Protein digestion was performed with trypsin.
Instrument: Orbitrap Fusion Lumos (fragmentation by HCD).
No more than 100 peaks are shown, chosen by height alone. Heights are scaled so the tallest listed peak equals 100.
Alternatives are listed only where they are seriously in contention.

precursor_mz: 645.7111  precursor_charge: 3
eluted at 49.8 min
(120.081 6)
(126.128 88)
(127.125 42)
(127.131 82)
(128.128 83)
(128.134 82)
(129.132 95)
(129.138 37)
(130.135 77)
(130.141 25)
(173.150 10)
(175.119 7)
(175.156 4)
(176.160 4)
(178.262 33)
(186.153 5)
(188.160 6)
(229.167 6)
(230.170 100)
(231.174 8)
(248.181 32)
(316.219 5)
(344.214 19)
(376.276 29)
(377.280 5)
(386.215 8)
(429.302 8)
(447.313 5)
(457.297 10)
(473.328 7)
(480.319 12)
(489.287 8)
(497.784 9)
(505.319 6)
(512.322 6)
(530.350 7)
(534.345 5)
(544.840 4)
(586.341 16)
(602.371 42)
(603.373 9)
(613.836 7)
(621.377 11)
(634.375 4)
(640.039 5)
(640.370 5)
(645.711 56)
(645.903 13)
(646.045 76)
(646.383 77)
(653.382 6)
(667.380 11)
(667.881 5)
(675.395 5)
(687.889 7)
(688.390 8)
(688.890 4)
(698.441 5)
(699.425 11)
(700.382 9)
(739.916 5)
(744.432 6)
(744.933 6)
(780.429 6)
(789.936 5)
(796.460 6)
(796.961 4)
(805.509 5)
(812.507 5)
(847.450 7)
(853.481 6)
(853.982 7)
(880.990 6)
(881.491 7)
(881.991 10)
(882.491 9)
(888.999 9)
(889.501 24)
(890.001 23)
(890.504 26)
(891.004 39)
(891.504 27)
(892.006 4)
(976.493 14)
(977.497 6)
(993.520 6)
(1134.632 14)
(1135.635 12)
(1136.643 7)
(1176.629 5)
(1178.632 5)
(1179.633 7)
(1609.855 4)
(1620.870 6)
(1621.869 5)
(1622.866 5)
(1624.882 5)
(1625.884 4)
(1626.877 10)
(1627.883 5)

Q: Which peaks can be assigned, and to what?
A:
* 376.276 = y(1)+ +K(+229.16)
* 505.319 = y(2)+ +E
* 602.371 = y(3)+ +P
* 480.319 = y(4)++ +K(+229.16)
* 544.840 = y(5)++ +E
* 675.395 = y(7)++ +NF
* 739.916 = y(8)++ +E
* 796.460 = y(9)++ +L
* 344.214 = b(1)+ +(+229.16)-N
* 457.297 = b(2)+ +L
* 586.341 = b(3)+ +E
* 700.382 = b(4)+ +N
* 847.450 = b(5)+ +F
* 976.493 = b(6)+ +E
* 667.380 = b(7)++ +K(+229.16)
* 780.429 = b(9)++ +PE
* 316.219 = a(1)+
* 429.302 = a(2)+
* 640.039 = precursor-NH3+++
* 645.711 = precursor+++
* 634.375 = internal FEK(+229.16)
* 120.081 = F immonium
* 230.170 = whole tag
* 126.128 = reporter
* 127.125 = reporter
* 127.131 = reporter
* 128.128 = reporter
* 128.134 = reporter
* 129.132 = reporter
* 129.138 = reporter
* 130.135 = reporter
* 130.141 = reporter
* 231.174 = whole tag 13C
* 377.280 = y(1)+ 13C
* 603.373 = y(3)+ 13C
* 640.370 = precursor-NH3+++ 13C
* 646.045 = precursor+++ 13C
* 646.383 = precursor+++ 13C2
* 667.881 = b(7)++ 13C
* 796.961 = y(9)++ 13C
* 977.497 = b(6)+ 13C

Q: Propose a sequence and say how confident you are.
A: (+229.16)-NLENFEK(+229.16)PEK(+229.16) 0.99

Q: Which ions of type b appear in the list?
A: b1, b2, b3, b4, b5, b6, b7 and b9.

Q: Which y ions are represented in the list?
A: y1, y2, y3, y4, y5, y7, y8 and y9.

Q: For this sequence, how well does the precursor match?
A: The deviation from the calculated m/z of 645.7100 is +1.7 ppm.